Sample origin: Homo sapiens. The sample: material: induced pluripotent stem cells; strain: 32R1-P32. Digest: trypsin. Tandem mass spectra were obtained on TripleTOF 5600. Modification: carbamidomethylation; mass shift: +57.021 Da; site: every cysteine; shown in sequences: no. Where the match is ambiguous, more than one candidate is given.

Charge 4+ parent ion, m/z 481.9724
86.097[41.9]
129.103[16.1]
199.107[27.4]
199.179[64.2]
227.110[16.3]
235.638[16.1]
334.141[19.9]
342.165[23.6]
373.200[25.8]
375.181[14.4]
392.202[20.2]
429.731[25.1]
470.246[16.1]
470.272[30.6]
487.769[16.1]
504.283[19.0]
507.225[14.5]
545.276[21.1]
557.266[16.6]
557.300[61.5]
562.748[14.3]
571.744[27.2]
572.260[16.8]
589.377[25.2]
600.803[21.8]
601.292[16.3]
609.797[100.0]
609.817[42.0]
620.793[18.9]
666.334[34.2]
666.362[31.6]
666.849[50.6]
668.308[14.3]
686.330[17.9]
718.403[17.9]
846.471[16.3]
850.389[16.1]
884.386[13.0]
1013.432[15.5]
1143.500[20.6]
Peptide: TPSPKEEDEEPESPPEK
Assignment confidence: 90%
Modifications: none
Elemental formula: C81H125N19O35
Error: +1.0 ppm
Backbone bonds with an ion: 7 of 16
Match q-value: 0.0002
Protein match: Nuclear ubiquitous casein and cyclin-dependent kinase substrate 1 (NUCKS1, Q9H1E3)
Protein positions: 202-218
Organism: Homo sapiens
Measured neutral mass: 1923.860 Da
Peak annotations: y1-H2O (129.103), b2 (199.107), y4^2+ (235.638), y7^2+ (392.202), b9^2+ (507.225), y5 (557.300), b10-H2O^2+ (562.748), b10^2+ (571.744), y6 (686.330), b8 (884.386), b9 (1013.432)